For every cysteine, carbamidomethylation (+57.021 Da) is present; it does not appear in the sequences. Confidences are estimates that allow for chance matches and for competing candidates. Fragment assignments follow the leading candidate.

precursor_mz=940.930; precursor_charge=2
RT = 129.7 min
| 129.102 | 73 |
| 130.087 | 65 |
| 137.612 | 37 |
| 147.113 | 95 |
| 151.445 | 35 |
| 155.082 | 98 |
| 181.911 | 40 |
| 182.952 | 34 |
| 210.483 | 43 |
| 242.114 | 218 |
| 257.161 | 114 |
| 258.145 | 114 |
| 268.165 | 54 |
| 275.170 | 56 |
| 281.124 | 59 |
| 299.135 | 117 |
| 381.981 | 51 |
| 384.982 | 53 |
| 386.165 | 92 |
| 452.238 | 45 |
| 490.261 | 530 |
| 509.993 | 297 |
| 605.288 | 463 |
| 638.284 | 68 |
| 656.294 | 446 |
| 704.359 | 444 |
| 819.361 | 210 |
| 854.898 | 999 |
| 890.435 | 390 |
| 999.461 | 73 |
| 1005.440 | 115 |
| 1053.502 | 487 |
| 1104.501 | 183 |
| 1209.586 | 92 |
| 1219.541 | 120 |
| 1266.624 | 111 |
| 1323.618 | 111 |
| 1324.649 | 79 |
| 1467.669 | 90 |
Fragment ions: 147.113 y1 +K; 275.170 y2 +Q; 490.261 y4 +SQ; 605.288 y5 +D; 704.359 y6 +V; 890.435 y7 +W; 1053.502 y8 +Y; 1209.586 y10 +GV; 1266.624 y11 +G; 1323.618 y12 +G; 1467.669 y14 +GS; 854.898 y17^2+ +PGS; 129.102 y1-18; 130.087 y1-17; 257.161 y2-18; 258.145 y2-17; 242.114 a2; 299.135 a3; 155.082 internal PG; 386.165 internal PGSGS
Potential peptides:
#1 (carb)-EPGSGSGGGVYWVDSQQK | very likely, 90%
Chemical formula: C80H117N23O30; Calculated mass: 1879.8337 Da; Share of listed intensity explained: 70%; Bond coverage: 12 of 17; Observed mass: 1879.845 Da; Order taken from the database: P2-S4, G5-S6, G9-V10, S15-Q16

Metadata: The sample was obtained from Homo sapiens. Sample conditions: strain: HEK293T; material: cells; method: Q Exactive, data-dependent MS/MS. The proteins were cleaved with trypsin. How were the ions fragmented? By HCD.